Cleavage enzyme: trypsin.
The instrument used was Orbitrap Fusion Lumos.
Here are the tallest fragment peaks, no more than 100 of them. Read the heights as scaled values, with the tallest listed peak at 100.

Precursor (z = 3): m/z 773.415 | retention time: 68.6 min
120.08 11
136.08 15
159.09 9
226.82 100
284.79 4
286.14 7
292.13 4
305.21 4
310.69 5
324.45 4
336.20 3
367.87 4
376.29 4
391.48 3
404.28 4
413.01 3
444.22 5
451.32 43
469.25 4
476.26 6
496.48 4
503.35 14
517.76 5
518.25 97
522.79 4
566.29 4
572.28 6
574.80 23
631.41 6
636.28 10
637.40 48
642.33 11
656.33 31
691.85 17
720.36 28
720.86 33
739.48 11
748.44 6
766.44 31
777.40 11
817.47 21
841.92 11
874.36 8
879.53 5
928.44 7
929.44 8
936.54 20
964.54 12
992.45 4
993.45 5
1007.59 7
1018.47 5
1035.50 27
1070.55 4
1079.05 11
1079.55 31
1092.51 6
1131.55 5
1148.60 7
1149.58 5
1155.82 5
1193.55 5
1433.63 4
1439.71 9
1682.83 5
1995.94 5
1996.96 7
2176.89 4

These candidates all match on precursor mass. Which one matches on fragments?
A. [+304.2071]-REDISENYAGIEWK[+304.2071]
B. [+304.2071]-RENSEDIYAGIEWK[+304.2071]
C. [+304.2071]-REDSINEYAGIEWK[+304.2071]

Choice B, [+304.2071]-RENSEDIYAGIEWK[+304.2071]. Matched b and y fragment ions: 12 for A, 14 for B and 12 for C.

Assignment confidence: 99%
Ions assigned: {"imm. Y": 136.08, "imm. W": 159.09, "internal YAG": 292.13, "intact tag": 305.21, "y2-NH3(2+)": 310.69, "y1": 451.32, "b6(2+)": 518.25, "b7-NH3(2+)": 566.29, "b7(2+)": 574.80, "y2": 637.40, "b8(2+)": 656.33, "b9(2+)": 691.85, "b10(2+)": 720.36, "b10(2+) 13C": 720.86, "y3-H2O": 748.44, "y3": 766.44, "y4": 879.53, "y5": 936.54, "y6": 1007.59, "b6-NH3": 1018.47, "b6": 1035.50, "b7-NH3": 1131.55, "b7": 1148.60, "b10": 1439.71}